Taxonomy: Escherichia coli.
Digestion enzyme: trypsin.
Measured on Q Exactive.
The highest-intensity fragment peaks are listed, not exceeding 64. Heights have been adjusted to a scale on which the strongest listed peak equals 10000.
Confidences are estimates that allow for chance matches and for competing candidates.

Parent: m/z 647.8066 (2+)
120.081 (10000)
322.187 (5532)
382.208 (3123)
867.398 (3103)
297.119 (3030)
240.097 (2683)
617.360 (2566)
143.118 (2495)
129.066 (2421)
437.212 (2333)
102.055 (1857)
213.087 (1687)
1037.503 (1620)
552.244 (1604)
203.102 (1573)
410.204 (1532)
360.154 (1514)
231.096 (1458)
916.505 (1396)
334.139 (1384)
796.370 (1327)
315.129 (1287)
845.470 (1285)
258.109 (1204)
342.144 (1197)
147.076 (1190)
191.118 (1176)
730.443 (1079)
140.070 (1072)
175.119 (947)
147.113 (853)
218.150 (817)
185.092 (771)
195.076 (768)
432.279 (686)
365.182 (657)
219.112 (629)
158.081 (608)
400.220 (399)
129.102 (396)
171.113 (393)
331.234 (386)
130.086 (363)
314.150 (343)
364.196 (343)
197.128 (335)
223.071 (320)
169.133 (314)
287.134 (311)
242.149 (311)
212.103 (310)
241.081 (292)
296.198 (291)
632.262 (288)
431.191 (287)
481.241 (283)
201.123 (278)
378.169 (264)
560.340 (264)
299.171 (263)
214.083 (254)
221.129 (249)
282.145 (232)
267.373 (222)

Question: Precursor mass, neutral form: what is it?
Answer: 1293.599 Da, calculated as (m/z − 1.00728) × 2.

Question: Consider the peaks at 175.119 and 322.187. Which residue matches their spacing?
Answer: The separation is 147.068, consistent with phenylalanine (F) at residue mass 147.068.

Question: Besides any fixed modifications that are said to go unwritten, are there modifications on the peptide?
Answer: Yes. What should be reported: deamidation on N8.

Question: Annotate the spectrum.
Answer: 175.119 y1+ +R | 322.187 y2+ +F | 437.212 y3+ +D | 552.244 y4+ +N[Deamidated] | 867.398 y7+ +AFP | 1037.503 y9+ +GI | 258.109 b2+ +EQ | 315.129 b3+ +G | 632.262 y5-NH3+ | 240.097 b2-H2O+ | 241.081 b2-NH3+ | 297.119 b3-H2O+ | 410.204 b4-H2O+ | 481.241 b5-H2O+ | 102.055 a1+ | 287.134 a3+ | 143.118 int GI-CO | 171.113 int GI | 185.092 int PN[Deamidated]-CO | 191.118 int AF-CO | 213.087 int PN[Deamidated] | 219.112 int AF | 242.149 int GIA | 299.171 int QGI | 360.154 int FPN[Deamidated] | 431.191 int AFPN[Deamidated] | 120.081 imm. F

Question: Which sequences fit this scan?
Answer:
1) EQGIAFPN[Deamidated]DFR (prob. 0.99)

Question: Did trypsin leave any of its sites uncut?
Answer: Zero.